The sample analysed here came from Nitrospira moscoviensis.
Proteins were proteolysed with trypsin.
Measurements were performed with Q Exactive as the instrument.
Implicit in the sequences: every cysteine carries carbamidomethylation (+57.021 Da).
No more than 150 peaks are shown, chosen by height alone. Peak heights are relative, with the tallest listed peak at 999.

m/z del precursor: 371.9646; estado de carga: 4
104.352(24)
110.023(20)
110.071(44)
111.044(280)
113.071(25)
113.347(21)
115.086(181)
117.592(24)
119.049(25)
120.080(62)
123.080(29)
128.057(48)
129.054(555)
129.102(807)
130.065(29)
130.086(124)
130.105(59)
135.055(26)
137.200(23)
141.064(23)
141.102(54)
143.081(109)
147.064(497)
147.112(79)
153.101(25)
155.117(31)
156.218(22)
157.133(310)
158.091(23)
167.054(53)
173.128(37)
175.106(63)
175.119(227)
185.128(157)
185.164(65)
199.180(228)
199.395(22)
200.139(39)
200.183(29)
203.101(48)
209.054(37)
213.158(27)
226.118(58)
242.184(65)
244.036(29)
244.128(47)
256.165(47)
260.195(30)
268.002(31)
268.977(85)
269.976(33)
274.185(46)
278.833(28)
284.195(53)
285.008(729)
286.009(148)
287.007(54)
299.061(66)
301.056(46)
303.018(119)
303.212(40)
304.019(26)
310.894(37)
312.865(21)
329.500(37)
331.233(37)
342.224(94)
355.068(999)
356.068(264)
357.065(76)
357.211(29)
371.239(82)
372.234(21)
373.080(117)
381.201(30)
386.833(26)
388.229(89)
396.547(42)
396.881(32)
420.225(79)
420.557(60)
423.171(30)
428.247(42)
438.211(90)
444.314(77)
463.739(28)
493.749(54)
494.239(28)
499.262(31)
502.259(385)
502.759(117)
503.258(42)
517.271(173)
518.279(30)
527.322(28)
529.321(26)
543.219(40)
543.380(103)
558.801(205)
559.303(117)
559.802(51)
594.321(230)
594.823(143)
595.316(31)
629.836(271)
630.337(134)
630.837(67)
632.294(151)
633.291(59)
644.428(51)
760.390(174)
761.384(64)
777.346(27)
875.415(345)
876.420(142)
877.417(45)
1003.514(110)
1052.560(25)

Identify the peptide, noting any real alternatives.
LIAALKDKDENVR [99%]

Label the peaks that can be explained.
158.091 = y1-NH3 | 175.119 = y1 | 199.180 = a2 | 200.183 = a2 13C | 256.165 = IAA internal | 274.185 = y2 | 357.211 = LKD internal | 388.229 = y3 | 396.547 = y10^3 | 396.881 = y10^3 13C | 420.225 = y11^3 | 420.557 = y11^3 13C | 428.247 = ALKD internal | 438.211 = y7^2 | 493.749 = y8-NH3^2 | 499.262 = y4-H2O | 502.259 = y8^2 | 502.759 = y8^2 13C | 503.258 = y8^2 13C2 | 517.271 = y4 | 518.279 = y4 13C | 558.801 = y9^2 | 559.303 = y9^2 13C | 559.802 = y9^2 13C2 | 594.321 = y10^2 | 594.823 = y10^2 13C | 629.836 = y11^2 | 630.337 = y11^2 13C | 630.837 = y11^2 13C2 | 632.294 = y5 | 760.390 = y6 | 875.415 = y7 | 876.420 = y7 13C | 877.417 = y7 13C2 | 1003.514 = y8

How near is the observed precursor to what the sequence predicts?
We calculate m/z 371.9662, so the error is -4.4 ppm.